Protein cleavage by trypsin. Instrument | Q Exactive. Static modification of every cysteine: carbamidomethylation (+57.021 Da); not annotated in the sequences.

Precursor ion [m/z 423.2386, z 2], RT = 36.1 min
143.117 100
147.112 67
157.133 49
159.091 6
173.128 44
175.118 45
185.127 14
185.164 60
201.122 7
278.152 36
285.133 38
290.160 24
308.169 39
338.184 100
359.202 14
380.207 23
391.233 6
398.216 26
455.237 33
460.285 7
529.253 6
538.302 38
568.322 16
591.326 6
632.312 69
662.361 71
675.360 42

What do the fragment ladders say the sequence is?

For the precursor at m/z 423.2386 in charge state 2+, the neutral mass is 844.463 Da.

y ions in order from the C-terminus, measured from water plus a proton (19.018):
y1 147.112: +128.094 = K
y2 278.152: +131.040 = M
y3 391.233: +113.081 = L/I
y4 538.302: +147.069 = F
y5 675.360: +137.058 = H
Subtract the last y ion from the whole peptide (MH+): 170.11 = a mass that would fit A + V, or G + L/I

b series, read from the N-terminus, starting from a proton (1.007):
b(n) 308.169: +307.162 = an open gap
b(n) 455.237: +147.068 = F
b(n) 568.322: +113.085 = L/I
From: last b ion; to: whole peptide (MH+ - H2O); difference: 259.14 = a mass that would fit K + M

From these steps alone: (170.11 Da)HFLMK. L = Leu or Ile.

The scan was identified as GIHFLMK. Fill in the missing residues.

GI accounts for the 170.11 gap (calc. 170.106).
Total: 844.463 Da calculated, 844.463 Da from the precursor.

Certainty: almost certain, 99%
Marked peaks: 143.12 [a2], 147.11 [y1], 278.15 [y2], 285.13 [internal-HF], 290.16 [b3-H2O], 308.17 [b3], 338.18 [y5^2+], 391.23 [y3], 398.22 [internal-IHF], 455.24 [b4], 529.25 [internal-HFLM], 538.30 [y4], 568.32 [b5], 675.36 [y5]